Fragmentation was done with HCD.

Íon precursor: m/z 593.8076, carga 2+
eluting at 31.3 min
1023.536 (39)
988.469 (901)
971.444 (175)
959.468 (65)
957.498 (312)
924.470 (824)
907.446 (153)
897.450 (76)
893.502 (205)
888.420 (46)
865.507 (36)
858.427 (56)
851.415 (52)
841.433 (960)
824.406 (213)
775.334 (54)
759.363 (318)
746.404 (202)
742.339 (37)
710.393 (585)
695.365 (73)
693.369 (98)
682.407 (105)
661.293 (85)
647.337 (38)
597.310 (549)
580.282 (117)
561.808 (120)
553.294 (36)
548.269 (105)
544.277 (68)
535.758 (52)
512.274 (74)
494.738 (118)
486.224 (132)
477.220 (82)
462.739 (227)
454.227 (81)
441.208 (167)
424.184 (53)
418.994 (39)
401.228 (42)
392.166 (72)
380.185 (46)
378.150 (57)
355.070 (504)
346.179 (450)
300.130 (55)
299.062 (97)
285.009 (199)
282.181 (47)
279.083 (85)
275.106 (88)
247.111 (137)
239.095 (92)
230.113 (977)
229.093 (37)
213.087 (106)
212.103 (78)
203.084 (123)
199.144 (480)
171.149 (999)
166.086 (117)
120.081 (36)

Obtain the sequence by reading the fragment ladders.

The precursor is at m/z 593.8076, its charge is 2+, and its neutral mass is 1185.601 Da.

The y series is read from the C-terminus and starts from water plus a proton (19.018):
y2 230.113: +211.095 = a gap that may be N + P (this step gives no order)
y4 441.208: +211.095 = a gap that may be N + P (this step gives no order)
y5 597.310: +156.102 = R
y6 710.393: +113.083 = L/I
y7 841.433: +131.040 = M
y8 988.469: +147.036 = M(+15.99)
MH+ minus the last y ion: 198.14 = tentatively V + V

b ions, from the N-terminus, starting at a proton (1.007):
b2 199.144: +198.137 = tentatively V + V
b3 346.179: +147.035 = M(+15.99)
b4 477.220: +131.041 = M
b6 746.404: +269.184 = a gap that may be L/I + R (this step gives no order)
b8 957.498: +211.094 = a gap that may be N + P (this step gives no order)
Last b ion to MH+ minus water: 211.10 = a gap that may be N + P (this step gives no order)

The steps fix (198.137 Da)M[Oxidation]MLR(211.094 Da)(211.095 Da), where a mass stands for residues that they leave open. Any L could be I.

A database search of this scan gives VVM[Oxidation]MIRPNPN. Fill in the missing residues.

Gap 198.137 -> VV (198.137)
Gap 211.094 -> PN (211.096)
Gap 211.095 -> PN (211.096)
The whole peptide comes to 1185.600 Da, against 1185.601 measured.

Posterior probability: 99%
Peak identities: 230.113 (y2); 441.208 (y4); 597.310 (y5); 710.393 (y6); 841.433 (y7); 988.469 (y8); 494.738 (y8++); 544.277 (y9++); 199.144 (b2); 346.179 (b3); 477.220 (b4); 746.404 (b6); 957.498 (b8); 212.103 (y2-H2O); 213.087 (y2-NH3); 424.184 (y4-NH3); 580.282 (y5-NH3); 693.369 (y6-NH3); 824.406 (y7-NH3); 924.470 (y8-CH4SO); 971.444 (y8-NH3); 462.739 (y8-CH4SO++); 486.224 (y8-NH3++); 1023.536 (y9-CH4SO); 512.274 (y9-CH4SO++); 535.758 (y9-NH3++); 282.181 (b3-CH4SO); 682.407 (b6-CH4SO); 893.502 (b8-CH4SO); 171.149 (a2); 561.808 (precursor-CH4SO++); 247.111 (VM[Oxidation] internal); 279.083 (M[Oxidation]M internal); 378.150 (VM[Oxidation]M internal); 392.166 (M[Oxidation]MI internal); 548.269 (M[Oxidation]MIR internal)